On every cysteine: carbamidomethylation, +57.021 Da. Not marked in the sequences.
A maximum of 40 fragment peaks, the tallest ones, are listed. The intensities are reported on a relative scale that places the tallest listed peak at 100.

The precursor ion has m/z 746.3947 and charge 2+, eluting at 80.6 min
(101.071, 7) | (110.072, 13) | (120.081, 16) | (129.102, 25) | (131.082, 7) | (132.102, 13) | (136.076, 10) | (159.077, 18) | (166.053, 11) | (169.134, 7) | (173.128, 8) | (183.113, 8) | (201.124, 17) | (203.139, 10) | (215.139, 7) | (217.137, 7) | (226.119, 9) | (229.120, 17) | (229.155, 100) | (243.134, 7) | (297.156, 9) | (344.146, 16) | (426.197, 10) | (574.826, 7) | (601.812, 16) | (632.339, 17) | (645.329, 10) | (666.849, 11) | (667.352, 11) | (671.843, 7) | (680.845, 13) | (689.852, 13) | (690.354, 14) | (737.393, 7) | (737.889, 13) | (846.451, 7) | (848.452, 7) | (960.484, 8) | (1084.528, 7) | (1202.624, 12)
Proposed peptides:
* LDDAFRKNLESAL | 0.99
Modified residues: none
Elemental formula: C65H106N18O22
Calculated monoisotopic mass: 1490.7729 Da
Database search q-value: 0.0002
Source protein: Cytoplasmic dynein 1 heavy chain 1 (DYNC1H1, Q14204)
Organism: Homo sapiens
Measured neutral mass: 1490.775 Da
Peak annotations: 132.102 is y1; 203.139 is y2; 574.826 is y10++; 632.339 is y11++; 689.852 is y12++; 229.120 is b2; 344.146 is b3; 846.451 is b7; 960.484 is b8; 1202.624 is b10; 601.812 is b10++; 645.329 is b11++; 680.845 is b12++; 671.843 is b12-H2O++; 201.124 is a2; 737.393 is precursor-H2O++; 131.082 is internal SA-CO; 159.077 is internal SA; 215.139 is internal LE-CO; 243.134 is internal LE; 120.081 is F immonium; 690.354 is y12++ M+1

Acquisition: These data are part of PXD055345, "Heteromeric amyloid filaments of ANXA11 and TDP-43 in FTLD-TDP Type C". The sample was prepared from Homo sapiens. Cleavage enzyme: chymotrypsin. The peptide ions were fragmented by HCD; the mass spectrometer was Q Exactive Plus.